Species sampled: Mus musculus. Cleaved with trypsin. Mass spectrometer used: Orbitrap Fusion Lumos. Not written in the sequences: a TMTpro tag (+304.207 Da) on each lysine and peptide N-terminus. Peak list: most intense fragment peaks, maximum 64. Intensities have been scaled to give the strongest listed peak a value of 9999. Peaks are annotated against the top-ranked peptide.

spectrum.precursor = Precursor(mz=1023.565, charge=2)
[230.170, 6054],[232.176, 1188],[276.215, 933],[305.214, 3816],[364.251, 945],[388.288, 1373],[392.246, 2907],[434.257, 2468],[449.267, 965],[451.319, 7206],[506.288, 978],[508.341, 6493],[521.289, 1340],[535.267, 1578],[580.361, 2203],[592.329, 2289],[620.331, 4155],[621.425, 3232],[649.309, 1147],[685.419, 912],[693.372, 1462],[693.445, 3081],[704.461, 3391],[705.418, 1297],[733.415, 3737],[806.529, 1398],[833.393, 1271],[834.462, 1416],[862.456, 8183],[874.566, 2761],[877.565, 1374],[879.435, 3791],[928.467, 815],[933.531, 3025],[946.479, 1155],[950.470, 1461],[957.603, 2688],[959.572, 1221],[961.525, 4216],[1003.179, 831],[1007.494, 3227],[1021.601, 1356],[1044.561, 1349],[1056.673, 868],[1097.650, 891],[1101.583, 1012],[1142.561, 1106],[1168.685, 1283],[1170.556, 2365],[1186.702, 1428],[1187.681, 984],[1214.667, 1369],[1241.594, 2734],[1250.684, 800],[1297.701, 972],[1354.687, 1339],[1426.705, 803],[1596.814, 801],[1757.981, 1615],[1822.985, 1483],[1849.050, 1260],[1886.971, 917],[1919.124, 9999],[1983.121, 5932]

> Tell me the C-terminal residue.
Lysine [K].

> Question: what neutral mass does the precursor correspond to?
2045.115 Da, the result of (m/z minus 1.00728) times 2.

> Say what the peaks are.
{"intact tag": 305.214, "a1": 364.251, "b1": 392.246, "b2": 449.267, "y1": 451.319, "b3": 506.288, "y2": 508.341, "b4": 620.331, "y3": 621.425, "y4-CH4SO": 704.461, "a5": 705.418, "b5": 733.415, "a6": 834.462, "b6": 862.456, "y6-CH4SO": 874.566, "a7": 933.531, "b7": 961.525, "y7-CH4SO": 1021.601, "b8-CH4SO": 1044.561, "b9-CH4SO": 1101.583, "b10-CH4SO": 1214.667}

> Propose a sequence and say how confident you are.
SGGNLEVM[+15.9949]GLM[+15.9949]LGK 99%